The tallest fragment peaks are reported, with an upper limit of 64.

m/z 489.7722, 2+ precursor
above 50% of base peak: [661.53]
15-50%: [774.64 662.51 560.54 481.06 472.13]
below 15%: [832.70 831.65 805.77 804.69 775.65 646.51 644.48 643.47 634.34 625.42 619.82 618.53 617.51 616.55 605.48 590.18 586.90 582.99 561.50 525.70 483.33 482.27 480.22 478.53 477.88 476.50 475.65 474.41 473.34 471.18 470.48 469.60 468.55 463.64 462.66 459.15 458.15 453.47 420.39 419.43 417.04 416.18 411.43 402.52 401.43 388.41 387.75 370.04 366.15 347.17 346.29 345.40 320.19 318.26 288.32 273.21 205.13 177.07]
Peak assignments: 288.32 y2 | 345.40 y3 | 560.54 y5 | 661.53 y6 | 774.64 y7 | 387.75 y7 2+ | 831.65 y8 | 205.13 b2 | 318.26 b3 | 419.43 b4 | 634.34 b6 | 804.69 b8 | 643.47 y6-H2O | 401.43 b4-H2O | 616.55 b6-H2O | 481.06 prec-H2O 2+ | 402.52 b4-H2O iso1 | 420.39 b4 iso1 | 561.50 y5 iso1 | 662.51 y6 iso1 | 775.65 y7 iso1 | 805.77 b8 iso1 | 832.70 y8 iso1
Possible peptides: {"FGITSQGIR": "almost certain"}
PTMs: none; Formula: C43H71N13O13; Theoretical neutral mass: 977.5294 Da; Explained intensity: 67%; Neutral mass: 977.530 Da; Residues whose order the peaks leave open: S5-Q6

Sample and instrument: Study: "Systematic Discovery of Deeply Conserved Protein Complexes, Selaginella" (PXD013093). This one is from Selaginella moellendorffii. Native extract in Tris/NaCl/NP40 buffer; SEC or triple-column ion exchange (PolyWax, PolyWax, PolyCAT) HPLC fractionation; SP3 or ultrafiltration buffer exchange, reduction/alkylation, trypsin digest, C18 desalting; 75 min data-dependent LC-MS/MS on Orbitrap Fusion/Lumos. Digestion: trypsin. Instrument | Orbitrap Fusion Lumos. Fragment tolerance: 0.5 m/z.